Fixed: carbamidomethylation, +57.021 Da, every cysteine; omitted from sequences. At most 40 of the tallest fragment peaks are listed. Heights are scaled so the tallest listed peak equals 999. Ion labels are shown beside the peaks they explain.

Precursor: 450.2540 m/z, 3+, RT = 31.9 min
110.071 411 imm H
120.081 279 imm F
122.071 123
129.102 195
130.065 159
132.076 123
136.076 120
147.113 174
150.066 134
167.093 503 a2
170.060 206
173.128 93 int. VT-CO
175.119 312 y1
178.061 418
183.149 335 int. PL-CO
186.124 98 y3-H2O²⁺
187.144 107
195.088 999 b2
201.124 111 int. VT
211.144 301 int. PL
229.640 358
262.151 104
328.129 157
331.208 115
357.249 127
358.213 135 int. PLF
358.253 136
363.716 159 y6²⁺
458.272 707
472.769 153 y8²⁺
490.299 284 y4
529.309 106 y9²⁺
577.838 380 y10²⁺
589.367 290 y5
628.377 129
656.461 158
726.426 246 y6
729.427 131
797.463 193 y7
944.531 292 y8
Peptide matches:
1. GHPLFAHVTLTR [99%]
Calculated mass: 1347.7412 Da; Precursor error: -0.7 ppm; Matched intensity: 59%; Bonds covered: 8 of 11; Source protein: Protein PhoH2 (C0Q91_21735, A0A2A2UK36); Protein positions: 410-421; Species: Streptomyces albidoflavus; Measured neutral mass: 1347.740 Da; Residues the ladder does not order: G1-H2, T9-T11

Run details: Enzymatic digestion was performed using trypsin. These are HCD spectra acquired on Orbitrap Exploris 480.